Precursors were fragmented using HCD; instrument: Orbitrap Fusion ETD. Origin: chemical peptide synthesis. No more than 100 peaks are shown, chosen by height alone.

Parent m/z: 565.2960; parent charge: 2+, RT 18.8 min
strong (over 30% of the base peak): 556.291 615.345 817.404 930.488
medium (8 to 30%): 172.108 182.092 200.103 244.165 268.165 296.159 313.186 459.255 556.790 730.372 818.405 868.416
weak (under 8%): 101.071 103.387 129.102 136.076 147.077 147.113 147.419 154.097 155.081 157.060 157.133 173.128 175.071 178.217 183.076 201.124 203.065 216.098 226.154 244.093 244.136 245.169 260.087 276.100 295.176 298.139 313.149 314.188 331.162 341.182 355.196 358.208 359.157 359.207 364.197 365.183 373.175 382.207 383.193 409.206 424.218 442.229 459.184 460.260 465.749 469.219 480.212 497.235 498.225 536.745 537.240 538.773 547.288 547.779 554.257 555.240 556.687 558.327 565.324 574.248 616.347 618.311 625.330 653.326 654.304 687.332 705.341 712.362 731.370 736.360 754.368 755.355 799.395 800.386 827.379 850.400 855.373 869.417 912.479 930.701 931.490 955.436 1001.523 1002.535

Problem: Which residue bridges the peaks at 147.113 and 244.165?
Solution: That is a gap of 97.052, so it matches proline (P) (residue mass 97.053).

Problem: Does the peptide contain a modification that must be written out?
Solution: No, nothing to report.

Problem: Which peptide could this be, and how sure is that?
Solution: QAISDGVTNPK (very strong, 99%)

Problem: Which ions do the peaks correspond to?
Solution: 556.291 is precursor-18^2, 817.404 is y8, 615.345 is y6, 930.488 is y9, 556.790 is precursor-18^2+i, 730.372 is y7, 244.165 is y2, 200.103 is b2, 459.255 is y4, 182.092 is b2-18, 172.108 is a2, 313.186 is b3, 296.159 is b3-17, 818.405 is y8+i, 868.416 is b9-18, 358.208 is y3, 1001.523 is y10, 931.490 is y9+i, 497.235 is b5-18, 295.176 is b3-18, 799.395 is y8-18, 183.076 is b2-17, 383.193 is b4-17, 616.347 is y6+i, 731.370 is y7+i, 558.327 is y5, 226.154 is y2-18, 201.124 is internal-IS, 653.326 is b7-18, 101.071 is a1, 341.182 is y3-17, 555.240 is b6-17, 260.087 is internal-SDG, 203.065 is internal-SD, 313.149 is internal-TNP, 129.102 is y1-18, 173.128 is internal-IS-28, 800.386 is y8-18+i, 442.229 is y4-17, 554.257 is b6-18, 147.113 is y1, 460.260 is y4+i, 754.368 is b8-18, 409.206 is y8^2, 712.362 is y7-18, 465.749 is y9^2, 175.071 is internal-SD-28, 359.157 is internal-SDGV, 1002.535 is y10+i, 869.417 is b9-18+i, 382.207 is b4-18, 654.304 is b7-17, 216.098 is internal-TN, 373.175 is internal-ISDG, 245.169 is y2+i, 912.479 is y9-18, 314.188 is b3+i, 359.207 is y3+i, 755.355 is b8-17

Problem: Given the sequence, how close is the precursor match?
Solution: The computed m/z is 565.2960; the error is therefore 0.0 ppm.

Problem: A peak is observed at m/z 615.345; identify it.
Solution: m/z 615.345 corresponds to y6, i.e. the last 6 residues (GVTNPK), charge 1+.